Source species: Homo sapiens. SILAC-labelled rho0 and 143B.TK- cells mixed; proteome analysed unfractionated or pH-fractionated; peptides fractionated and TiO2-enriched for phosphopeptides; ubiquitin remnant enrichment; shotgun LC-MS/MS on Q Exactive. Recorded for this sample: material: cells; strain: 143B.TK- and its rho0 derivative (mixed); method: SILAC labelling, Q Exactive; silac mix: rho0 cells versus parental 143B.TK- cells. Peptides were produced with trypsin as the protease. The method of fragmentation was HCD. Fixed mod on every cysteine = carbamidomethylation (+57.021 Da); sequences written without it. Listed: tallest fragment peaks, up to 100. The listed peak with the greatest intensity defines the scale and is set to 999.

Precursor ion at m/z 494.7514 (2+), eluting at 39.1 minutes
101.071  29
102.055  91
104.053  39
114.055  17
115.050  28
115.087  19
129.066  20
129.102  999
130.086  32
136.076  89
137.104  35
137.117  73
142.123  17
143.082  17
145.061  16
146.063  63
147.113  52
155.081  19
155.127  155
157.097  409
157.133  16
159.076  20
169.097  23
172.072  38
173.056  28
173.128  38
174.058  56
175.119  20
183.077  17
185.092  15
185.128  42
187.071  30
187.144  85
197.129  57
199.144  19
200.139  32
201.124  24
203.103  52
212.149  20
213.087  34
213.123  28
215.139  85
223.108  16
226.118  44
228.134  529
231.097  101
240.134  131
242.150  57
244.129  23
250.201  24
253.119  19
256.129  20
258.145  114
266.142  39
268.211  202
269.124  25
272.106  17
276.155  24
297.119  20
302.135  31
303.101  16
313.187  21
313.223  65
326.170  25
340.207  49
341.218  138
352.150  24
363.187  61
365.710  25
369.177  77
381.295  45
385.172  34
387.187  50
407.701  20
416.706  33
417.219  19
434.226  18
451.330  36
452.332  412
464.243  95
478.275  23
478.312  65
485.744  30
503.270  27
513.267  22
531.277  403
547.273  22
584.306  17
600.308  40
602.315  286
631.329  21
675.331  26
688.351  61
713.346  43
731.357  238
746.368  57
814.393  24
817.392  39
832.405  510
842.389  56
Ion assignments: 147.113 -> y(1) +K, 276.155 -> y(2) +E, 363.187 -> y(3) +S, 434.226 -> y(4) +A, 531.277 -> y(5) +P, 266.142 -> y(5)++, 602.315 -> y(6) +A, 731.357 -> y(7) +E, 832.405 -> y(8) +T, 416.706 -> y(8)++, 157.097 -> b(1) +[+43.0058]-I, 258.145 -> b(2) +T, 387.187 -> b(3) +E, 713.346 -> b(7), 842.389 -> b(8) +E, 130.086 -> y(1)-NH3, 513.267 -> y(5)-H2O, 584.306 -> y(6)-H2O, 814.393 -> y(8)-H2O, 407.701 -> y(8)-H2O++, 240.134 -> b(2)-H2O, 369.177 -> b(3)-H2O, 129.102 -> a(1), 485.744 -> p-H2O++, 159.076 -> int. AS, 169.097 -> int. AP, 203.103 -> int. TE-CO, 213.087 -> int. TE-H2O, 231.097 -> int. TE, 256.129 -> int. PAS, 302.135 -> int. TEA, 385.172 -> int. PASE, 102.055 -> immonium E
Suggested sequence: [+43.0058]-ITEAPASEK, very high
PTMs: carbamylation on the N-terminus
Elemental formula: C41H69N11O17
Calculated monoisotopic mass: 987.4873 Da
Precursor mass error: +1.0 ppm
Protein's organism: Homo sapiens
Neutral mass: 987.488 Da